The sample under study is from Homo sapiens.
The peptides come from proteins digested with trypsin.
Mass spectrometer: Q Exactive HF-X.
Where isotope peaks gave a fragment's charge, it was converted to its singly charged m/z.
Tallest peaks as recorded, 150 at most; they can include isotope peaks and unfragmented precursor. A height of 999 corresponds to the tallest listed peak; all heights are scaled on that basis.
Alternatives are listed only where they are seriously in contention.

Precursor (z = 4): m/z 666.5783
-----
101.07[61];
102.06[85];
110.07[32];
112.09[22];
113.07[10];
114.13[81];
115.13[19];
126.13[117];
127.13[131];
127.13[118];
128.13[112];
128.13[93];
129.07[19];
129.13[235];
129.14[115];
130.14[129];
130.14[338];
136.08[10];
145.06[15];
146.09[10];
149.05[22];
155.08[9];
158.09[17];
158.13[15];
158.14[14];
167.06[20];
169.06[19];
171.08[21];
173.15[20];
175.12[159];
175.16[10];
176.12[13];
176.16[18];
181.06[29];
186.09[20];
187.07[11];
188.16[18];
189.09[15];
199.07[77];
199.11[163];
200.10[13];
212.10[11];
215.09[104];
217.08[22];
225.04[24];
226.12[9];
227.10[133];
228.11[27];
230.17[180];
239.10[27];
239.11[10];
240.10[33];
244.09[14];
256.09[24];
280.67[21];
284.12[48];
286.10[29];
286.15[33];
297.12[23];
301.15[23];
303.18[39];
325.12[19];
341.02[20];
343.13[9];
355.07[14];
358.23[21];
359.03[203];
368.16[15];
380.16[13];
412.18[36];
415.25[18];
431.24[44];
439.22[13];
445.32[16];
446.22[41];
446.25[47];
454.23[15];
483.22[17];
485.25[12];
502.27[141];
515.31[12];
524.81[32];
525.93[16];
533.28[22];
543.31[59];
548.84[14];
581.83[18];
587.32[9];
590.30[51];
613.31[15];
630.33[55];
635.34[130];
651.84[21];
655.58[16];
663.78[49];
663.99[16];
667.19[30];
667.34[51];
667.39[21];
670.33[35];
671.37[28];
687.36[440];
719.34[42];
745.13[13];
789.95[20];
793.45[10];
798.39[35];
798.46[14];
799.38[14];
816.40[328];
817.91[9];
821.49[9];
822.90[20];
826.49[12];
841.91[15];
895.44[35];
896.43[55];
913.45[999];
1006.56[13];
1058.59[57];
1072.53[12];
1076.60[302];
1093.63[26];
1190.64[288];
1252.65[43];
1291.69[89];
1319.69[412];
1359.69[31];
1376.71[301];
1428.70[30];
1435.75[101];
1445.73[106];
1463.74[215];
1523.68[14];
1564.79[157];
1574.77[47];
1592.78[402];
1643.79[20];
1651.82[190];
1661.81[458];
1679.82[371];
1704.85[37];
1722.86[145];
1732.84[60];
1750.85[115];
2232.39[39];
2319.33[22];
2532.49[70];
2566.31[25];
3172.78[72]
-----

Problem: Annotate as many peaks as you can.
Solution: 101.07 [immonium Q] | 102.06 [immonium E] | 112.09 [immonium R-17] | 126.13 [reporter ion] | 127.13 [reporter ion] | 127.13 [reporter ion] | 128.13 [reporter ion] | 128.13 [reporter ion] | 129.13 [reporter ion] | 129.14 [reporter ion] | 130.14 [reporter ion] | 130.14 [reporter ion] | 145.06 [SG internal] | 158.09 [y1-17] | 169.06 [GE-18 internal] | 175.12 [y1] | 176.12 [y1 M+1] | 186.09 [GQ internal] | 187.07 [GE internal] | 189.09 [ES-28 internal] | 199.07 [ES-18 internal] | 199.11 [PE-28 internal] | 200.10 [QA internal] | 217.08 [ES internal] | 227.10 [PE internal] | 228.11 [PE internal M+1] | 230.17 [cleaved tag] | 244.09 [NE internal] | 284.12 [PEG internal] | 286.15 [y2-17] | 303.18 [y2] | 412.18 [PEGQ internal] | 431.24 [y3] | 446.25 [b2] | 483.22 [PEGQA internal] | 485.25 [y4-17] | 502.27 [y4] | 533.28 [b3] | 587.32 [b7-17(2+)] | 590.30 [b4] | 613.31 [y5-17] | 630.33 [y5] | 670.33 [y6-17] | 687.36 [y6] | 719.34 [b5] | 798.39 [y7-18] | 816.40 [y7] | 895.44 [y8-18] | 896.43 [y8-17] | 913.45 [y8] | 1058.59 [b6-18] | 1076.60 [b6] | 1190.64 [b7] | 1291.69 [a8] | 1319.69 [b8] | 1359.69 [b9-17] | 1376.71 [b9] | 1435.75 [a10] | 1445.73 [b10-18] | 1463.74 [b10] | 1564.79 [a11] | 1574.77 [b11-18] | 1592.78 [b11] | 1651.82 [a12] | 1661.81 [b12-18] | 1679.82 [b12] | 1722.86 [a13] | 1732.84 [b13-18] | 1750.85 [b13]

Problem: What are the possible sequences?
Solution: [TMT6plex]-SESGEK[TMT6plex]NEGSESAPEGQAQQR (0.99)